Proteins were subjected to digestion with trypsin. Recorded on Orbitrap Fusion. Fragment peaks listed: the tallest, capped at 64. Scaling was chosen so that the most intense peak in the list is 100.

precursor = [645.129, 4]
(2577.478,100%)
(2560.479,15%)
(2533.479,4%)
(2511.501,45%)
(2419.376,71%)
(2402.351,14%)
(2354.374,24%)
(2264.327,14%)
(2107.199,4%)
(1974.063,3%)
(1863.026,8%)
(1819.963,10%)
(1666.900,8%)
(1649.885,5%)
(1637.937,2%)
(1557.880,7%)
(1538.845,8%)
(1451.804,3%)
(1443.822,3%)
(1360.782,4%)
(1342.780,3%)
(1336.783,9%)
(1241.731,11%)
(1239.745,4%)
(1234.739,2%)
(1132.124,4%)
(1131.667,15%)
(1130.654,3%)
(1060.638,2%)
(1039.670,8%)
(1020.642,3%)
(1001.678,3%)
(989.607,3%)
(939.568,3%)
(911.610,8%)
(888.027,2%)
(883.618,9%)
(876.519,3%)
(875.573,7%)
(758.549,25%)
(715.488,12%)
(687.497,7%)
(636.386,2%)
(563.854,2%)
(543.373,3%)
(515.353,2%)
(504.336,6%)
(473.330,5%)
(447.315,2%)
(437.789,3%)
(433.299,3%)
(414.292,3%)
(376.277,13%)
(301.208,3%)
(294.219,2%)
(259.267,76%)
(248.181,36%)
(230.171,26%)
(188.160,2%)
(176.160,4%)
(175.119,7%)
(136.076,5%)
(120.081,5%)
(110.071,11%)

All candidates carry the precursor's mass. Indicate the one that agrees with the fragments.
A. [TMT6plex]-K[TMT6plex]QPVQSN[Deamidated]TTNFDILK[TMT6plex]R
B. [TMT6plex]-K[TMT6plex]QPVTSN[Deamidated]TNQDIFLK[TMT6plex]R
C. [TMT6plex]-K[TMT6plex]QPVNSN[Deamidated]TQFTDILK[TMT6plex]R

(A)
Matched fragment ions of the b and y series: 18 for A, 8 for B and 8 for C.

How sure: 99%
Peak annotations:
imm(F)	120.08
y1	175.12
whole tag	230.17
b1(2+)	294.22
y2-NH3	515.35
b6(2+)	563.85
a2	687.50
b2	715.49
y4	758.55
a4	883.62
b4	911.61
y6	1020.64
b5	1039.67
b7	1241.73
y9	1336.78
b8	1342.78
b9	1443.82
y10	1451.80
y11	1538.85
b10	1557.88
y12-NH3	1649.89
y12	1666.90
b12	1819.96
y14	1863.03
y15-NH3	1974.06